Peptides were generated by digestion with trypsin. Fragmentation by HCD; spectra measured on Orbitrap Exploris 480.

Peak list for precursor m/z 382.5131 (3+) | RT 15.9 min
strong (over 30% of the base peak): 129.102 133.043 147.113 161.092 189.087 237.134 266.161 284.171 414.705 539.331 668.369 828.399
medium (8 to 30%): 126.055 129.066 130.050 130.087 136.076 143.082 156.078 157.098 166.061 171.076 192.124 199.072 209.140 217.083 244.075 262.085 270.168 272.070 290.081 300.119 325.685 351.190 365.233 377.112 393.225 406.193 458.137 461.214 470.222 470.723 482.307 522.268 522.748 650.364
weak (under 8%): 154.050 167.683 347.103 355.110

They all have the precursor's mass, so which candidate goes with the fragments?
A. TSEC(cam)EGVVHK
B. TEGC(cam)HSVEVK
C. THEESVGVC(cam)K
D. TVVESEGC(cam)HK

The answer is A, TSEC(cam)EGVVHK. b and y ions matched in the spectrum: 11 for A, 2 for B, 2 for C and 3 for D.

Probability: 0.99
What each peak is: 147.113 = y1, 284.171 = y2, 192.124 = y3++, 482.307 = y4, 539.331 = y5, 270.168 = y5++, 668.369 = y6, 828.399 = y7, 414.705 = y7++, 522.748 = y9++, 189.087 = b2, 129.102 = y1-H2O, 130.087 = y1-NH3, 266.161 = y2-H2O, 650.364 = y6-H2O, 325.685 = y6-H2O++, 406.193 = y7-NH3++, 470.222 = y8-H2O++, 171.076 = b2-H2O, 300.119 = b3-H2O, 161.092 = a2, 157.098 = internal GV, 199.072 = internal SE-H2O, 209.140 = internal VH-CO, 217.083 = internal SE, 237.134 = internal VH, 262.085 = internal EC(cam)-CO, 272.070 = internal EC(cam)-H2O, 290.081 = internal EC(cam), 347.103 = internal C(cam)EG, 377.112 = internal SEC(cam), 393.225 = internal GVVH, 133.043 = immonium C(cam), 470.723 = y8-H2O++ isotope